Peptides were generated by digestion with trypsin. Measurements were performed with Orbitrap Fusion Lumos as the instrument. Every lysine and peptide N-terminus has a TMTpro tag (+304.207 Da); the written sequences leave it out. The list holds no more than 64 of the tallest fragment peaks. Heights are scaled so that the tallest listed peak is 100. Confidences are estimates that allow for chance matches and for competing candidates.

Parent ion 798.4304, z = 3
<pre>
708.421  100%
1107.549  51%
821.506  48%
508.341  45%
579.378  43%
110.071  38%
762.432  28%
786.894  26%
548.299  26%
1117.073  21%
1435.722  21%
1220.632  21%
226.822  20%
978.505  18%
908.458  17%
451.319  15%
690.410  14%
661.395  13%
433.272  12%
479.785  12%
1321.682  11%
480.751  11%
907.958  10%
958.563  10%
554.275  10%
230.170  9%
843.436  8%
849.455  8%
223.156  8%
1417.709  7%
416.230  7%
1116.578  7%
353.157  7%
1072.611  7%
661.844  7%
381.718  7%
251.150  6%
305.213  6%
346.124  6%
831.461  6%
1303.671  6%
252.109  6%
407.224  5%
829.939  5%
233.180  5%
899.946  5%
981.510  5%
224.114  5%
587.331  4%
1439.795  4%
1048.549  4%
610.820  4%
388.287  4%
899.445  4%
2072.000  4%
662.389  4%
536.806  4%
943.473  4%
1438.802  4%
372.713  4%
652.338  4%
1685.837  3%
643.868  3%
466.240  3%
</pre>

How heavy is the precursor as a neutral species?
A neutral mass of 2392.269 Da follows from (m/z − 1.00728) × 3.

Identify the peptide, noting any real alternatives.
QDLTSEEITNHIEAGK [0.99]

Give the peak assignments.
451.32 [y1] | 508.34 [y2] | 579.38 [y3] | 708.42 [y4] | 821.51 [y5] | 958.56 [y6] | 479.79 [y6++] | 1072.61 [y7] | 536.81 [y7++] | 587.33 [y8++] | 643.87 [y9++] | 433.27 [b1] | 548.30 [b2] | 762.43 [b4] | 978.51 [b6] | 1107.55 [b7] | 1220.63 [b8] | 1321.68 [b9] | 1435.72 [b10] | 786.89 [b11++] | 843.44 [b12++] | 907.96 [b13++] | 943.47 [b14++] | 690.41 [y4-H2O] | 1303.67 [b9-H2O] | 1417.71 [b10-H2O] | 899.45 [b13-NH3++] | 223.16 [int. HI-CO] | 224.11 [int. NH-CO] | 251.15 [int. HI] | 252.11 [int. NH] | 346.12 [int. SEE] | 353.16 [int. TNH] | 466.24 [int. ITNH] | 110.07 [H immonium] | 305.21 [cleaved tag] | 899.95 [b13-NH3++ isotope] | 908.46 [b13++ isotope]

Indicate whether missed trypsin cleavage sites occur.
Zero missed sites.

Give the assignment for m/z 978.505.
The signal at m/z 978.505 is annotated b6: the first 6 residues (QDLTSE), charge 1+.

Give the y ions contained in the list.
y1, y2, y3, y4, y5, y6, y7, y8 and y9.